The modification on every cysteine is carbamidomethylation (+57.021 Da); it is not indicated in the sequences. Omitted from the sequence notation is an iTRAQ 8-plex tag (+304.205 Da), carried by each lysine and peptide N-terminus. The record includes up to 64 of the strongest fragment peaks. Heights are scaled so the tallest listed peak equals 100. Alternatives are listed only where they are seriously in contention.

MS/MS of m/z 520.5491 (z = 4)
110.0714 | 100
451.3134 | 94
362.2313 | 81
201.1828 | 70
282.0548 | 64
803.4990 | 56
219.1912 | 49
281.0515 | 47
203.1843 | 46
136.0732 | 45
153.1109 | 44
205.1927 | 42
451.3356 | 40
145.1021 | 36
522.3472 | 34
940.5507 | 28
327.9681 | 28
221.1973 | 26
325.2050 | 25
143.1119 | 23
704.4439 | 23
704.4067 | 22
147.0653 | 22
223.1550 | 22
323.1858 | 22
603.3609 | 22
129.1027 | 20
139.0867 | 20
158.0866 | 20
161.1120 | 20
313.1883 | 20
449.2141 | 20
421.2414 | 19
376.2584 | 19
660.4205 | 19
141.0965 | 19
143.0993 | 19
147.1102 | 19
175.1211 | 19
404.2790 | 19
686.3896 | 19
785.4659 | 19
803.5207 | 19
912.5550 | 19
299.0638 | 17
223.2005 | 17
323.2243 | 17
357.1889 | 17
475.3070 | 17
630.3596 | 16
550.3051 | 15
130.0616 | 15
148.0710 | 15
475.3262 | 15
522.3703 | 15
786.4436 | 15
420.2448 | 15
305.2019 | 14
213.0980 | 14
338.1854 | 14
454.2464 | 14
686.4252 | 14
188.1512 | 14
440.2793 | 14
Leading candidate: GLQTVHINENFAK
Posterior probability: 99%
Formula: C79[13C]14H151N25[15N]2O26
Calculated mass: 2078.1734 Da
Matched intensity: 25%
Cleavages seen: 6 of 12
Organism: Felis catus
Measured neutral mass: 2078.167 Da
Order not shown by the fragments: Q3-V5, I7-F11
Peak labels: immonium H 110.0714 | b1+ 362.2313 | y1+ 451.3134 | b2+ 475.3262 | y2+ 522.3472 | b4-H2O+ 686.4252 | b5+ 803.4990 | a6+ 912.5550 | b6+ 940.5507

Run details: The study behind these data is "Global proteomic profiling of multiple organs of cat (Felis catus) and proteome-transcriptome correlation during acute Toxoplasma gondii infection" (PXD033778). The sample was taken from Felis catus. Sample details: time: 7 days post-infection. The proteins had been digested by trypsin. Spectra were acquired on TripleTOF 5600.